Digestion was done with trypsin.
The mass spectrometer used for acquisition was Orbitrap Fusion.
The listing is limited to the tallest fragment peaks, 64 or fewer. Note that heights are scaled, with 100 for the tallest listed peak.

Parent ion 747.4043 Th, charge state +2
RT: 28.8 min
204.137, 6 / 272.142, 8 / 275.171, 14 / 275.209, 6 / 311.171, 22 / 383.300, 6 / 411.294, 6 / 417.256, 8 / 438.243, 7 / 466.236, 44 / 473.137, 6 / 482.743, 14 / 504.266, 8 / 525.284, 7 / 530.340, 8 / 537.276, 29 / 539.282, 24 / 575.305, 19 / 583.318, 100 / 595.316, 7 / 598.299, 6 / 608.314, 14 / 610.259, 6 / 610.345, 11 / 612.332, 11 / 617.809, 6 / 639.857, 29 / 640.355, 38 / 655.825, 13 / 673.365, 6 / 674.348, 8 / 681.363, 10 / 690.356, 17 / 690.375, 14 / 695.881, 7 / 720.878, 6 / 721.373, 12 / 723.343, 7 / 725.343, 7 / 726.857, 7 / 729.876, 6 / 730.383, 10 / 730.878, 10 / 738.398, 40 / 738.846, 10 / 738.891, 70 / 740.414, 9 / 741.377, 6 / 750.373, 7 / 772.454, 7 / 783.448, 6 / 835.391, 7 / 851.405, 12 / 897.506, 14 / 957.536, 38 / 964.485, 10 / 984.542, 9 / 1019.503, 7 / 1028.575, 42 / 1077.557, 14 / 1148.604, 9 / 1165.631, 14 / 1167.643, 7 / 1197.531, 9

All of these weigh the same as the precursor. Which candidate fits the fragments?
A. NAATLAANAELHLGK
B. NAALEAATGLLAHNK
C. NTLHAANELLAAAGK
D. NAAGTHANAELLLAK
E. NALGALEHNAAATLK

Choice C (NTLHAANELLAAAGK).

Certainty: 99%
Annotated peaks: 204.14 = y_2, 275.17 = y_3, 311.17 = b_3-H2O, 438.24 = a_4, 466.24 = b_4, 482.74 = b_9++, 537.28 = b_5, 539.28 = b_10++, 583.32 = y_12++, 608.31 = b_6, 639.86 = y_13++, 640.36 = y_13++ 13C, 674.35 = b_14++, 690.38 = y_14++, 738.40 = precursor-H2O++, 738.89 = precursor-NH3++, 772.45 = y_8, 851.41 = b_8, 957.54 = y_10, 964.49 = b_9, 1028.58 = y_11, 1077.56 = b_10, 1148.60 = b_11, 1165.63 = y_12